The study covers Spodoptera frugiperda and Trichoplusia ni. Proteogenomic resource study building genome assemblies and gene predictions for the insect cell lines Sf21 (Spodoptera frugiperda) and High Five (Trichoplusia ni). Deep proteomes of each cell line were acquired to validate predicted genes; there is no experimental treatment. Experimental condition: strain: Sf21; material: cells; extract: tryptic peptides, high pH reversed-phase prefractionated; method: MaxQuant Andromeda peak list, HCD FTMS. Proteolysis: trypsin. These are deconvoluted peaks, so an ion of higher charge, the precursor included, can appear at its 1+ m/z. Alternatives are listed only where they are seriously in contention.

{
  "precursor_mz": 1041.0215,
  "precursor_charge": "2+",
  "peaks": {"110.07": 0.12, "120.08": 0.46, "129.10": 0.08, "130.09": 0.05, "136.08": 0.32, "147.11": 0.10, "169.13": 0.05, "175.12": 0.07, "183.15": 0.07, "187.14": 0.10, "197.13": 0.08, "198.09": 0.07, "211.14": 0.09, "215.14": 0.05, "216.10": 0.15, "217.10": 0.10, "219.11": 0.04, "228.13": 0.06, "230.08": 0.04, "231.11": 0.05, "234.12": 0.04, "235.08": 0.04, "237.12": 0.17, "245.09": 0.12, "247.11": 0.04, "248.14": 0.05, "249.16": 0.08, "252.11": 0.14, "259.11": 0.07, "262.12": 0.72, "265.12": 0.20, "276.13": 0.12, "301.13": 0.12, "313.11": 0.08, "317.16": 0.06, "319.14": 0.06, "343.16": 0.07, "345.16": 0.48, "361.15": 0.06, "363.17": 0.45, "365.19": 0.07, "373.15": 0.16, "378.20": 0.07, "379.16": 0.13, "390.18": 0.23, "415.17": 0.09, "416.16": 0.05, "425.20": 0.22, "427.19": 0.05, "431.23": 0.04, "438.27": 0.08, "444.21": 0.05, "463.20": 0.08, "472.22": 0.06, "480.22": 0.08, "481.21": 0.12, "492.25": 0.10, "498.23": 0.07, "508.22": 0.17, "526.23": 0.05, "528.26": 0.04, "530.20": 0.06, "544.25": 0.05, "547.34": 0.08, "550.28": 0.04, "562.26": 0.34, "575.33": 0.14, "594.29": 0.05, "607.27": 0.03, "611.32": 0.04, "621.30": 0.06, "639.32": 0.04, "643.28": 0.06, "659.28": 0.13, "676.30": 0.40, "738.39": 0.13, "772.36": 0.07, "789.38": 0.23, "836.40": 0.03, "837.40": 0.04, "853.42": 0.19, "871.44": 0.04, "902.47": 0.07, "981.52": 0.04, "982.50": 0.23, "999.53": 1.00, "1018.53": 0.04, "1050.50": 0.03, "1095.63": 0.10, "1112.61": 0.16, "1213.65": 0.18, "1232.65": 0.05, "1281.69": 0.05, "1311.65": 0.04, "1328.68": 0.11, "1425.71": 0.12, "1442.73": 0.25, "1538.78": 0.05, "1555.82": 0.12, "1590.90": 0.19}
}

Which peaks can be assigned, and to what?
147.11 y1 +K | 425.20 y3 +YD | 562.26 y4 +H | 676.30 y5 +N | 789.38 y6 +I | 902.47 y7 +I | 999.53 y8 +P | 1112.61 y9 +L | 1213.65 y10 +T | 1328.68 y11 +D | 1442.73 y12 +N | 1555.82 y13 +L | 262.12 b2 +FN | 363.17 b3 +T | 526.23 b4 +Y | 639.32 b5 +L | 129.10 y1-H2O | 130.09 y1-NH3 | 544.25 y4-H2O | 659.28 y5-NH3 | 772.36 y6-NH3 | 981.52 y8-H2O | 982.50 y8-NH3 | 1311.65 y11-NH3 | 1425.71 y12-NH3 | 1538.78 y13-NH3 | 245.09 b2-NH3 | 345.16 b3-H2O | 508.22 b4-H2O | 621.30 b5-H2O | 234.12 a2 | 498.23 a4 | 611.32 a5 | 183.15 int LP-CO | 187.14 int TL-CO | 197.13 int TL-H2O | 198.09 int NT-H2O | 211.14 int LP | 215.14 int TL | 216.10 int NT | 228.13 int LN | 230.08 int ND | 237.12 int TY-CO | 247.11 int TY-H2O | 252.11 int NH | 265.12 int TY | 301.13 int HY | 343.16 int LND | 361.15 int NTY-H2O | 365.19 int INH | 378.20 int TYL | 379.16 int NTY | 415.17 int NHY | 416.16 int HYD | 438.27 int PIIN | 444.21 int LNDT | 528.26 int INHY | 530.20 int NHYD | 575.33 int PIINH | 738.39 int PIINHY | 110.07 Imm-H | 120.08 Imm-F | 136.08 Imm-Y

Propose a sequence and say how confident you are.
FNTYLNDTLPIINHYDK
Confidence in the match: 0.99

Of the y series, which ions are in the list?
y1, y3, y4, y5, y6, y7, y8, y9, y10, y11, y12 and y13.

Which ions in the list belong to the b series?
b2, b3, b4 and b5.

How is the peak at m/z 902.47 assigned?
m/z 902.47 represents y7, namely the last 7 residues (IINHYDK), charge 1+.